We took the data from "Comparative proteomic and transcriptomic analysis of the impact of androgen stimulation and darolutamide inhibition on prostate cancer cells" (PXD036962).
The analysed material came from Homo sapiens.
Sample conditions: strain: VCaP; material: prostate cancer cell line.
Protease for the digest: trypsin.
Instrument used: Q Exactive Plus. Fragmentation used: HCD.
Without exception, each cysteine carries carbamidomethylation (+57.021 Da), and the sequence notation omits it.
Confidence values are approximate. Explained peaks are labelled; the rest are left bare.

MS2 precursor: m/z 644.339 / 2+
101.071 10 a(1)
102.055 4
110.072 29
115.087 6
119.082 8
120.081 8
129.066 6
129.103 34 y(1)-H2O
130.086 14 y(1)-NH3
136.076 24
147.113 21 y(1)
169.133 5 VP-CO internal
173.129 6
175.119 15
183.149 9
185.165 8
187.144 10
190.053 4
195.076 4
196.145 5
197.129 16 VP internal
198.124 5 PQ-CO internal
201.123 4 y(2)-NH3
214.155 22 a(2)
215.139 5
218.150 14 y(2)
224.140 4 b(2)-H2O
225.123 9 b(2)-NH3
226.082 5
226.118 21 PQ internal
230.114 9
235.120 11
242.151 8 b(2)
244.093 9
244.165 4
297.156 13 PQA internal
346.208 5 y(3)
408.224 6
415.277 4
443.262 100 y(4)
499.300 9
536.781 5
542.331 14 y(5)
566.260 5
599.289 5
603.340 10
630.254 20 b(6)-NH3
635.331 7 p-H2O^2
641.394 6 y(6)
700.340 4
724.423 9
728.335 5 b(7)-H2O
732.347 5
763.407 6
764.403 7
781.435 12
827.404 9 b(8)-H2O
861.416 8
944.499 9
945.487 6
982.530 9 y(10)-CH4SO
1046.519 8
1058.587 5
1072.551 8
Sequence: QLGSNM[Oxidation]VVPQAK
Chance of being right: 90%
Modified residues: oxidation on M6
Formula: C54H94N16O18S
Calculated monoisotopic mass: 1286.6653 Da
Share of listed intensity explained: 54%
Cleavages seen: 7 of 11
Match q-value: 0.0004
Source protein: Zinc finger ZZ-type and EF-hand domain-containing protein 1 (ZZEF1, O43149)
Location: 1229-1240
Taxon: Homo sapiens
Precursor neutral mass: 1286.663 Da
Order not shown by the fragments: Q1-L2, G3-M6